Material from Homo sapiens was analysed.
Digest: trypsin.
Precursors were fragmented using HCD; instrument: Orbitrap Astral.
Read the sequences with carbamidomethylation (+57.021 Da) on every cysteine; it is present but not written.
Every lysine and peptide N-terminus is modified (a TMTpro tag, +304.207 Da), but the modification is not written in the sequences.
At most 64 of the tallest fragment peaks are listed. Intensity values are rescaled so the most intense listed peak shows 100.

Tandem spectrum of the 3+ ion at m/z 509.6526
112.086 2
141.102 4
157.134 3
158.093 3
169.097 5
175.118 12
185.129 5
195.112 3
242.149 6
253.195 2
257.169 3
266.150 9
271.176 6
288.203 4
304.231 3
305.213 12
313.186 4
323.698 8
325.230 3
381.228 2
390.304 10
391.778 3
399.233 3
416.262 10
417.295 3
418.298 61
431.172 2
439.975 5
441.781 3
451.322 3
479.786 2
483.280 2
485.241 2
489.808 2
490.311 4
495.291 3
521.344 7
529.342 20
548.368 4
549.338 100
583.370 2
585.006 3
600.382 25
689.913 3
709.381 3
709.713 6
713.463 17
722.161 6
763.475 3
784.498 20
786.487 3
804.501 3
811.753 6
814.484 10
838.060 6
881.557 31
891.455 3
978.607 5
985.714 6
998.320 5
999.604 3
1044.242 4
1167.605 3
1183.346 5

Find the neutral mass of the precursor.
1525.936 Da, found by subtracting 1.00728 from the m/z and multiplying the difference by 3.

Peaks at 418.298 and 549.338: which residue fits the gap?
They sit 131.040 apart, and that matches methionine (M) (residue mass 131.040).

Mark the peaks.
y1 +R: 175.118
y2 +L: 288.203
y3 +Q: 416.262
y4 +L: 529.342
y5 +A: 600.382
y6 +L: 713.463
y7 +A: 784.498
y8 +P: 881.557
y9 +P: 978.607
y9++: 489.808
b1 +I: 418.298
b2 +M: 549.338
b5 +PPA: 814.484
y1-NH3: 158.093
y2-NH3: 271.176
y3-NH3: 399.233
a1: 390.304
a2: 521.344
a5: 786.487
int PA-CO: 141.102
int AL-CO: 157.134
int PA: 169.097
int AL: 185.129
int PP: 195.112
int LQ: 242.149
int PPA: 266.150
int ALQ: 313.186
immonium R-NH3: 112.086
whole tag: 305.213

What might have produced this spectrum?
IMPPALALQLR (confident)

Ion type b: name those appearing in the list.
b1, b2 and b5.

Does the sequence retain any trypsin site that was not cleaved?
No missed sites.

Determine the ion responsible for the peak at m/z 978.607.
What appears at m/z 978.607 is y9, namely the last 9 residues (PPALALQLR), charge 1+.